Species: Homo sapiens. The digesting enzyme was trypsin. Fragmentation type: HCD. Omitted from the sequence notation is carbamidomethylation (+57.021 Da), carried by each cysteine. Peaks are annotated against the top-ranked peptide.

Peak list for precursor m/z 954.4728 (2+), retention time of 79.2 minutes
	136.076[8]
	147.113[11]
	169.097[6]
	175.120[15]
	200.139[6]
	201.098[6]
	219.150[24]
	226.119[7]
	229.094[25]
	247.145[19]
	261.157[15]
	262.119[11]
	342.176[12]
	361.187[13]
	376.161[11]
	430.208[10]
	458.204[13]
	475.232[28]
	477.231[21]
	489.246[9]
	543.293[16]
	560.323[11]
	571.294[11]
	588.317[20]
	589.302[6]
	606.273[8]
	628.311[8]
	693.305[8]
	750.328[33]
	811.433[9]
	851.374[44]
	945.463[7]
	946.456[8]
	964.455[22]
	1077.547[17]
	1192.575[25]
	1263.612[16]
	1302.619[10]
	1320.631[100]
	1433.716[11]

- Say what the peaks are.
  147.11 -> y1+ +K; 261.16 -> y2+ +N; 477.23 -> y4+ +SE; 606.27 -> y5+ +E; 693.31 -> y6+ +S; 750.33 -> y7+ +G; 851.37 -> y8+ +T; 964.46 -> y9+ +L; 1077.55 -> y10+ +L; 1192.58 -> y11+ +D; 1263.61 -> y12+ +A; 1320.63 -> y13+ +G; 1433.72 -> y14+ +I; 247.15 -> b2+ +VF; 361.19 -> b3+ +N; 475.23 -> b4+ +N; 588.32 -> b5+ +I; 946.46 -> y9-H2O+; 1302.62 -> y13-H2O+; 458.20 -> b4-NH3+; 571.29 -> b5-NH3+; 628.31 -> b6-NH3+; 219.15 -> a2+; 560.32 -> a5+; 945.46 -> prec-H2O++; 201.10 -> NN-CO internal; 229.09 -> NN internal; 262.12 -> FN internal; 342.18 -> NNI internal; 376.16 -> FNN internal; 489.25 -> FNNI internal

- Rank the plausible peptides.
  VFNNIGADLLTGSESENK
Estimated confidence: very strong
Other contenders: nothing close

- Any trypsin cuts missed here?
  None present.

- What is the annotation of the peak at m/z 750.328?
  m/z 750.328 is labelled y7+, which refers to the last 7 residues (GSESENK), charge 1+.

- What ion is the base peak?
  The ion y13+ gives the peak at m/z 1320.631; it corresponds to the last 13 residues (GADLLTGSESENK), charge 1+.

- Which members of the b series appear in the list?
  b2, b3, b4 and b5.